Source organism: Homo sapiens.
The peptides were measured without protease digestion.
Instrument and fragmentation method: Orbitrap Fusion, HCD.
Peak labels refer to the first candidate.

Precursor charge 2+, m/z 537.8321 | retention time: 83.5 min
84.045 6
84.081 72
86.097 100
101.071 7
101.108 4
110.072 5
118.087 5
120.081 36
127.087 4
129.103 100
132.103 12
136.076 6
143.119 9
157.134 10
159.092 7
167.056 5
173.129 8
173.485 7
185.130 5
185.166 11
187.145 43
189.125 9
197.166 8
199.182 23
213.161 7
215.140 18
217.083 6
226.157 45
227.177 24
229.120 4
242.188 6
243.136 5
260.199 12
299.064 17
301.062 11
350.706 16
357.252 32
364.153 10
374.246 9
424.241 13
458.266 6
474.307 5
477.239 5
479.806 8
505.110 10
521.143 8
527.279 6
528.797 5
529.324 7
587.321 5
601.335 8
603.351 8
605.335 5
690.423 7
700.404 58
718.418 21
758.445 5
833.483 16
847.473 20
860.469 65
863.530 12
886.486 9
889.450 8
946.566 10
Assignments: 132.103 -> y1; 260.199 -> y2; 357.252 -> y3; 833.483 -> y7; 946.566 -> y8; 242.188 -> b2; 458.266 -> b4; 605.335 -> b5; 718.418 -> b6; 587.321 -> b5-18; 700.404 -> b6-18; 350.706 -> b6-18(2+); 101.108 -> a1; 690.423 -> a6; 529.324 -> prec-17(2+); 364.153 -> int(TDF); 477.239 -> int(LTDF); 84.081 -> imm. K-17; 86.097 -> imm. L/I; 120.081 -> imm. F
First choice: KLTDFLPKL, 99%
PTMs: none; Elemental formula: C52H87N11O13; Calculated mass: 1073.6485 Da; Precursor mass error: +1.1 ppm; Intensity explained: 42%; Protein match: Ubiquitin carboxyl-terminal hydrolase 25 (USP25, Q9UHP3); Position in protein: 1004-1012; Taxon: Homo sapiens; Order taken from the database: T3-D4